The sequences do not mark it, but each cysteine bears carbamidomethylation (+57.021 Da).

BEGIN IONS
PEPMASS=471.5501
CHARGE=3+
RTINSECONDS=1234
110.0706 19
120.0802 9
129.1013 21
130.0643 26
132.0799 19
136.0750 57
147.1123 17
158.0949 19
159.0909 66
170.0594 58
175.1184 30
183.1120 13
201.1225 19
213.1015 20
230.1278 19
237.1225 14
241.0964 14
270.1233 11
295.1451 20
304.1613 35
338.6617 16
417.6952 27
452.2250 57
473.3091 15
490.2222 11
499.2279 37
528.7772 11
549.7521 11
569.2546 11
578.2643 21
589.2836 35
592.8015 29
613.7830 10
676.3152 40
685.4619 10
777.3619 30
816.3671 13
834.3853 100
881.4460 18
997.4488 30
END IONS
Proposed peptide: WAGTYGTSHGGYR (prob. 0.99)
Mods: none
Formula: C63H85N19O19
Calculated monoisotopic mass: 1411.6269 Da
Bonds covered: 10 of 12
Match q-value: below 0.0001
From protein: Dense granule protein GRA14 (GRA14, A0A125YK96)
Location: 369-381
Species: Toxoplasma gondii
Precursor neutral mass: 1411.628 Da
Ions assigned: immonium H 110.0706; immonium Y 136.0750; y(1)-17 158.0949; immonium W 159.0909; y(1) 175.1184; a(2) 230.1278; y(5)^2 295.1451; y(6)^2 338.6617; y(8)^2 417.6952; y(4) 452.2250; y(9)-18^2 490.2222; y(9)^2 499.2279; y(10)^2 549.7521; y(11)-18^2 569.2546; y(11)^2 578.2643; y(5) 589.2836; y(12)^2 613.7830; y(6) 676.3152; y(7) 777.3619; y(8)-18 816.3671; y(8) 834.3853; y(9) 997.4488

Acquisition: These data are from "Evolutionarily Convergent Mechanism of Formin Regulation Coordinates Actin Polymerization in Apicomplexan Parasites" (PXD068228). The sample was sourced from Toxoplasma gondii ME49. Protein cleavage by trypsin. For these measurements the instrument was Orbitrap Eclipse.